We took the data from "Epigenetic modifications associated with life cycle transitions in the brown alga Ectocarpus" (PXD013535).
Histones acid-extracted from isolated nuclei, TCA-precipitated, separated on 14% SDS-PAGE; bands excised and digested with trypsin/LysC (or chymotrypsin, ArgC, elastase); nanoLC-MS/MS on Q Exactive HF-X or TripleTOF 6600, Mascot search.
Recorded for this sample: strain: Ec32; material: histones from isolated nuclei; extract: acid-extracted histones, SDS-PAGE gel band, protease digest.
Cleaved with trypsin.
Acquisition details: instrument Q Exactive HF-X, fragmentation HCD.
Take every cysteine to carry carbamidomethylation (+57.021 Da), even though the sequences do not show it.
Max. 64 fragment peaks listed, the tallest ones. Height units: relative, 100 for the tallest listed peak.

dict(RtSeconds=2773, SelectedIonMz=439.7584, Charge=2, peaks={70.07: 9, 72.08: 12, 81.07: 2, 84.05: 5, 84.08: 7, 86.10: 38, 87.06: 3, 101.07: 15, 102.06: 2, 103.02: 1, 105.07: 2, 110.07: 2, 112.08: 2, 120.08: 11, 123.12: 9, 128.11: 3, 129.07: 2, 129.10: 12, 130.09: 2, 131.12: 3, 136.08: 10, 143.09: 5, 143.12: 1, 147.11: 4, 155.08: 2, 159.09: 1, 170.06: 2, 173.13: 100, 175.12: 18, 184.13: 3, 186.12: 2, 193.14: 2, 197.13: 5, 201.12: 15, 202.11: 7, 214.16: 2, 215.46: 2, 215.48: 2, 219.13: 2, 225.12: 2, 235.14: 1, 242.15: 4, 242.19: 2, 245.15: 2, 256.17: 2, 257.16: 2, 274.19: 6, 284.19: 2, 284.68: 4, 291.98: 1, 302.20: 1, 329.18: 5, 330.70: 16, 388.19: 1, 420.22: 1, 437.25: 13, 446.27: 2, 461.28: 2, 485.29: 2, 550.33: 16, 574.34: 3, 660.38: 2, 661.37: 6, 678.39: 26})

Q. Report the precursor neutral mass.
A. The calculation (m/z − 1.00728) × 2 returns 877.502 Da.

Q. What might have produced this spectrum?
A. SIQLYVR 0.98

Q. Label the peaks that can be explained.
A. 175.12 [y(1)], 274.19 [y(2)], 437.25 [y(3)], 550.33 [y(4)], 678.39 [y(5)], 201.12 [b(2)], 329.18 [b(3)], 257.16 [y(2)-NH3], 420.22 [y(3)-NH3], 661.37 [y(5)-NH3], 173.13 [a(2)], 214.16 [int(IQ-CO)], 242.15 [int(IQ)], 72.08 [V immonium], 84.05 [Q-NH3 immonium], 86.10 [L/I immonium], 101.07 [Q immonium], 136.08 [Y immonium]

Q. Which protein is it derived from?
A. Rab GDP dissociation inhibitor (GDIC1, D8LRP8), residues 237 to 243.